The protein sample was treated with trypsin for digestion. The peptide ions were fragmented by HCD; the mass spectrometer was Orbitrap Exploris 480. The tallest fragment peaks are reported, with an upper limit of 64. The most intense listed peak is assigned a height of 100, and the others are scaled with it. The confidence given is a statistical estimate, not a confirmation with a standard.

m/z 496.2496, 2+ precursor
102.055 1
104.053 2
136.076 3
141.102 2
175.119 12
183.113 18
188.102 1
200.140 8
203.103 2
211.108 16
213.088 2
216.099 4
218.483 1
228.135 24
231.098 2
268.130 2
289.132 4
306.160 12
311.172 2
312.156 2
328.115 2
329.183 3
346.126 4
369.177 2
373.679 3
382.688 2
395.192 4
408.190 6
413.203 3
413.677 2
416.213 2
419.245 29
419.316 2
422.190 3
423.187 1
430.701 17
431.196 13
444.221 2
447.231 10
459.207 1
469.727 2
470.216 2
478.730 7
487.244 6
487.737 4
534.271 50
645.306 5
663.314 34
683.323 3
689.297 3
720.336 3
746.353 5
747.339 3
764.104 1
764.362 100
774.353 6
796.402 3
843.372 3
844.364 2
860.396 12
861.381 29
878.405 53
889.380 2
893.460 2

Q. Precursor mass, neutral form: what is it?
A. 990.485 Da; that is (m/z − 1.00728) times 2.

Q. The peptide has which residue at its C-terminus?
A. Arginine, written R.

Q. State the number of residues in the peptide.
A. It has 8 residues.

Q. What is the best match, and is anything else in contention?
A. LNTEDIMR (firm)

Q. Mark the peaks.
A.
* 175.119 = y1
* 306.160 = y2
* 419.245 = y3
* 534.271 = y4
* 663.314 = y5
* 764.362 = y6
* 382.688 = y6(2+)
* 878.405 = y7
* 228.135 = b2
* 329.183 = b3
* 289.132 = y2-17
* 645.306 = y5-18
* 746.353 = y6-18
* 747.339 = y6-17
* 373.679 = y6-18(2+)
* 860.396 = y7-18
* 861.381 = y7-17
* 430.701 = y7-18(2+)
* 431.196 = y7-17(2+)
* 211.108 = b2-17
* 311.172 = b3-18
* 312.156 = b3-17
* 200.140 = a2
* 487.244 = precursor-18(2+)
* 487.737 = precursor-17(2+)
* 188.102 = internal NT-28
* 203.103 = internal TE-28
* 213.088 = internal TE-18
* 216.099 = internal NT
* 231.098 = internal TE
* 328.115 = internal TED-18
* 346.126 = internal TED
* 459.207 = internal TEDI
* 102.055 = immonium E
* 104.053 = immonium M